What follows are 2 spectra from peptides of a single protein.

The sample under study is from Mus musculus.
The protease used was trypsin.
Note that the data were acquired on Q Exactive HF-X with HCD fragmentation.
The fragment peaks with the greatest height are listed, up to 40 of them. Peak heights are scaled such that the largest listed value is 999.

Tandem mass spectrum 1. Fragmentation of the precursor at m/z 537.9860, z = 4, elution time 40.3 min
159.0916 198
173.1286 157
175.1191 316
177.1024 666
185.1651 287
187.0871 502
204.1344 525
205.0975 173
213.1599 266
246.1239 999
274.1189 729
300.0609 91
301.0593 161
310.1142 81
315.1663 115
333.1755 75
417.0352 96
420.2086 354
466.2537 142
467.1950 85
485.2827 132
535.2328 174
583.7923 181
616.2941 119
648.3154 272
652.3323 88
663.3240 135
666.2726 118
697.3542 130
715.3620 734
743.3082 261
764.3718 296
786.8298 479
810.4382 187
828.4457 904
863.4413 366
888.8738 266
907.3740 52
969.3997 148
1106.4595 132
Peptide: SWVGFSGGQHHTVCMDSEGK, near certain
Ion assignments: 246.1239 [a2], 274.1189 [b2], 177.1024 [internal GF-CO], 204.1344 [y2], 786.8298 [y15²⁺], 420.2086 [y4], 888.8738 [y17²⁺], 743.3082 [y14²⁺], 159.0916 [imm. W], 535.2328 [y5], 205.0975 [internal GF], 969.3997 [y9], 1106.4595 [y10], 666.2726 [y6], 315.1663 [y3-H2O], 333.1755 [y3]

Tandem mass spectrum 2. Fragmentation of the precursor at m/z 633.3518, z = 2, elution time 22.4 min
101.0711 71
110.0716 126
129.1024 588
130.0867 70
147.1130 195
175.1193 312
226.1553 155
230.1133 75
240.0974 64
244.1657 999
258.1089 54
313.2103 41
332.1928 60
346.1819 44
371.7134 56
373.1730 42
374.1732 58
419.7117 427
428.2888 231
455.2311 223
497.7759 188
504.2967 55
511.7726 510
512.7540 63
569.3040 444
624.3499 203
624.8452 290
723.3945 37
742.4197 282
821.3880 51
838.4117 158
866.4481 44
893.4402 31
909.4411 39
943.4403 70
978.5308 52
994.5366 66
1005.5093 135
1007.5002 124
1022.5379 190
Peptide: RRSPPEDAIPK, near certain
Ion assignments: 244.1657 [y2], 129.1024 [y1-H2O], 511.7726 [b9²⁺], 419.7117 [b7²⁺], 624.8452 [parent-NH3²⁺], 428.2888 [y4], 455.2311 [b8²⁺], 624.3499 [parent-H2O²⁺], 147.1130 [y1], 1022.5379 [b9], 838.4117 [b7], 226.1553 [y2-H2O], 1005.5093 [b9-NH3], 130.0867 [y1-NH3], 994.5366 [a9], 821.3880 [b7-NH3], 313.2103 [b2], 723.3945 [b6]

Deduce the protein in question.
Regulator of chromosome condensation (Rcc1, Q8VE37).

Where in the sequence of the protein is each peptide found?
RRSPPEDAIPK (9-19), SWVGFSGGQHHTVCMDSEGK (295-314).

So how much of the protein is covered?
Of 421 residues, they cover 31 (7%).